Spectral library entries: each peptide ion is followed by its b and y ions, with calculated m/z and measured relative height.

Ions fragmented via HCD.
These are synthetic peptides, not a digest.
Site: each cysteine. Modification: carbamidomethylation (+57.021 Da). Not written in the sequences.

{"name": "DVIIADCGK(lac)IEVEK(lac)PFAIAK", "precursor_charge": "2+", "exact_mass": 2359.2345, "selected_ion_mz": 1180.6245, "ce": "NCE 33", "peaks": [[147.113, 11, "y1"], [215.103, 63, "b2"], [218.150, 21, "y2"], [328.187, 92, "b3"], [331.234, 17, "y3"], [402.271, 15, "y4"], [441.271, 24, "b4"], [512.308, 8, "b5"], [549.340, 3, "y5"], [627.335, 4, "b6"], [646.392, 100, "y6"], [844.387, 4, "b8"], [846.508, 30, "y7"], [975.551, 19, "y8"], [1074.619, 13, "y9"], [1203.662, 33, "y10"], [1316.746, 25, "y11"], [1516.862, 5, "y12"], [1573.884, 10, "y13"]]}

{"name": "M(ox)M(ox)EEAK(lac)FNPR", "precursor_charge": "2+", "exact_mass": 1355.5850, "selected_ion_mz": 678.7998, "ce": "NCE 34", "peaks": [[175.119, 27, "y1"], [272.172, 31, "y2"], [295.078, 28, "b2"], [386.215, 28, "y3"], [424.121, 12, "b3"], [533.283, 51, "y4"], [553.163, 11, "b4"], [733.399, 32, "y5"], [804.436, 67, "y6"], [933.479, 71, "y7"], [1062.521, 100, "y8"], [1209.557, 6, "y9"]]}

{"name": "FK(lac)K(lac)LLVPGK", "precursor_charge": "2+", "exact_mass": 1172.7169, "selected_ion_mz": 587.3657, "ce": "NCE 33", "peaks": [[147.113, 13, "y1"], [204.134, 15, "y2"], [301.187, 100, "y3"], [348.192, 15, "b2"], [400.255, 11, "y4"], [413.773, 1, "y7++"], [513.340, 4, "y5"], [513.832, 3, "y8++"], [548.308, 20, "b3"], [626.424, 7, "y6"], [661.392, 12, "b4"], [774.476, 7, "b5"], [826.540, 12, "y7"], [873.544, 2, "b6"], [1026.656, 1, "y8"]]}

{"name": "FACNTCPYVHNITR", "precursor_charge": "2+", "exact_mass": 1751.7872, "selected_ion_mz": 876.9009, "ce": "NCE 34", "peaks": [[175.119, 18, "y1"], [219.113, 7, "b2"], [276.167, 6, "y2"], [379.143, 10, "b3"], [389.251, 5, "y3"], [493.186, 4, "b4"], [500.272, 3, "y8++"], [503.294, 14, "y4"], [580.287, 5, "y9++"], [594.234, 6, "b5"], [640.353, 38, "y5"], [739.421, 12, "y6"], [767.848, 3, "y12++"], [902.484, 7, "y7"], [999.537, 100, "y8"], [1159.568, 34, "y9"], [1250.508, 3, "b10"], [1260.615, 17, "y10"], [1374.658, 13, "y11"], [1534.689, 6, "y12"]]}

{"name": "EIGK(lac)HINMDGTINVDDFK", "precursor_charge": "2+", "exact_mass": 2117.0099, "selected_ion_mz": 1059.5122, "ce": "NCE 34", "peaks": [[147.113, 64, "y1"], [243.134, 26, "b2"], [294.181, 100, "y2"], [409.208, 41, "y3"], [524.235, 49, "y4"], [623.304, 28, "y5"], [637.330, 67, "b5"], [737.346, 62, "y6"], [750.414, 40, "b6"], [809.880, 16, "y14++"], [850.430, 15, "y7"], [995.498, 20, "b8"], [1008.500, 28, "y9"], [1110.525, 20, "b9"], [1123.527, 25, "y10"], [1254.567, 17, "y11"], [1368.610, 46, "y12"], [1481.694, 17, "y13"], [1618.753, 19, "y14"]]}